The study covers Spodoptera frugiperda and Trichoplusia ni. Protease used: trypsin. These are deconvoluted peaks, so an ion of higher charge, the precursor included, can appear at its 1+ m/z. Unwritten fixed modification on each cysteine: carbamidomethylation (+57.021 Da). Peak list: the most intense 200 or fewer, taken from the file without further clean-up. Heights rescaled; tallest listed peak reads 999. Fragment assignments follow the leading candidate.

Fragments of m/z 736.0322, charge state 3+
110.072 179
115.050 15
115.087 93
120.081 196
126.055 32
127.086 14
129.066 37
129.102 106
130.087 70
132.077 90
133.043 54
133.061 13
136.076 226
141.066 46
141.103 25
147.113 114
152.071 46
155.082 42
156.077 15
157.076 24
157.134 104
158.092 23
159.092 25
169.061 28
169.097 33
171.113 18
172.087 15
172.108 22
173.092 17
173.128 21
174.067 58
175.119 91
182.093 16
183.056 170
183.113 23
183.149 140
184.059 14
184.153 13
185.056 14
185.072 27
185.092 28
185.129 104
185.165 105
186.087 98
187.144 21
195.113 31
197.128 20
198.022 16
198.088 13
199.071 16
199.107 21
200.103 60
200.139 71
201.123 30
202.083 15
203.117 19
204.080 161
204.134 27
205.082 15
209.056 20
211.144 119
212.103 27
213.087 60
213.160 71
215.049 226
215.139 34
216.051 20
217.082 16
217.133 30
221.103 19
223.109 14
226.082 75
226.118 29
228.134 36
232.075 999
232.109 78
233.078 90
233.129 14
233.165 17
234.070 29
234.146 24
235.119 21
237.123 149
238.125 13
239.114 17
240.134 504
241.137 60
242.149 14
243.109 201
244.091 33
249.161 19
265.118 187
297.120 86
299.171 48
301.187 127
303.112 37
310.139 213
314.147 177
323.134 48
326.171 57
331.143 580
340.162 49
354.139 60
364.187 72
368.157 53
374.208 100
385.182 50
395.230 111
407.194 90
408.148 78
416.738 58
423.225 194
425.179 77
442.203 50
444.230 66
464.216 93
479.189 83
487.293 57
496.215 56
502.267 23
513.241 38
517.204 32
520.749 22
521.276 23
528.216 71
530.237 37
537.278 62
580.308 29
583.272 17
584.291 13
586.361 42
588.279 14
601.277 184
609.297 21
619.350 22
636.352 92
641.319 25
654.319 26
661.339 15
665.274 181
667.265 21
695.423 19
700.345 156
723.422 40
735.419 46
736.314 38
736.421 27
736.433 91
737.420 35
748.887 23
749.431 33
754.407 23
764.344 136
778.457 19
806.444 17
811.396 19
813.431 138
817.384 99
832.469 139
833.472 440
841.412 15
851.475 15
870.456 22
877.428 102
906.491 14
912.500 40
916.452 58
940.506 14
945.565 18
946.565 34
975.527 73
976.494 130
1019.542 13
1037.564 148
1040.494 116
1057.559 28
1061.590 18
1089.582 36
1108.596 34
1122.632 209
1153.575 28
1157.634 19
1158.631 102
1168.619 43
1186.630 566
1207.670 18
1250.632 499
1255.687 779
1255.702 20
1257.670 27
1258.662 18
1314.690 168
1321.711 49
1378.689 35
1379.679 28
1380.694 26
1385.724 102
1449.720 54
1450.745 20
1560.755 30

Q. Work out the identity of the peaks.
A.
- 147.113: y1
- 234.146: y2
- 528.216: y4
- 665.274: y5
- 764.344: y6
- 877.428: y7
- 1040.494: y8
- 520.749: y8²⁺
- 1153.575: y9
- 1250.632: y10
- 661.339: y11²⁺
- 1378.689: y12
- 1449.720: y13
- 232.075: b2
- 331.143: b3
- 444.230: b4
- 129.102: y1-H2O
- 130.087: y1-NH3
- 464.216: y4-CH4SO
- 601.277: y5-CH4SO
- 700.345: y6-CH4SO
- 813.431: y7-CH4SO
- 976.494: y8-CH4SO
- 1089.582: y9-CH4SO
- 1186.630: y10-CH4SO
- 1257.670: y11-CH4SO
- 1314.690: y12-CH4SO
- 1385.724: y13-CH4SO
- 1560.755: y14-NH3
- 204.080: a2
- 200.103: internal AGA
- 226.118: internal GAP
- 299.171: internal IAN
- 314.147: internal ANQ
- 374.208: internal PLY
- 385.182: internal ANQA
- 487.293: internal PLYI
- 586.361: internal PLYIV
- 723.422: internal PLYIVH
- 110.072: H immonium
- 133.043: C(cam) immonium
- 136.076: Y immonium
- 205.082: a2 13C
- 233.078: b2 13C

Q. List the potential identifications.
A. ACVIANQAGAPLYIVHM[+15.9949]M[+15.9949]SK [almost certain]

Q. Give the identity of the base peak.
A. m/z 232.075 represents b2, namely the first 2 residues (AC), charge 1+.

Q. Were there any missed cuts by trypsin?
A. Zero.

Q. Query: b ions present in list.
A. b2, b3 and b4.